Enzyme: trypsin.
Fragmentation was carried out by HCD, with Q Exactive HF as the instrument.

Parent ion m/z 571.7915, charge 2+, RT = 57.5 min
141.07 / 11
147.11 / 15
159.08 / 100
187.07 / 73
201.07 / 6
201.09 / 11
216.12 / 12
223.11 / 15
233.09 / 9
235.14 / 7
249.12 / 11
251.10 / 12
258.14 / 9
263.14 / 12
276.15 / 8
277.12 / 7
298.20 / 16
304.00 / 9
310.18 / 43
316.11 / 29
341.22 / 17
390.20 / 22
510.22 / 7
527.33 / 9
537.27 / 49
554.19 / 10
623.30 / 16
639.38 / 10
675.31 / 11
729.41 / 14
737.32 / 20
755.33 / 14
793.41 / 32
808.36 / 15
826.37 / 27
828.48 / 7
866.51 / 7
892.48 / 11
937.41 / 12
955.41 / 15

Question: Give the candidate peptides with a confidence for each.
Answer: {"YSVGLLDM(+15.99)TK": "99%"}

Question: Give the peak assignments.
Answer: 147.11 [y(1)], 223.11 [a(2)], 233.09 [b(2)-H2O], 251.10 [b(2)], 510.22 [y(4)], 623.30 [y(5)], 729.41 [y(7)-CH4SO], 793.41 [y(7)], 828.48 [y(8)-CH4SO], 892.48 [y(8)]

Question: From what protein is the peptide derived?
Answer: Rod cGMP-specific 3',5'-cyclic phosphodiesterase subunit beta isoform X1 (pde6b, A0AC58IAR7), residues 274 to 283 (shared; other genes: 1).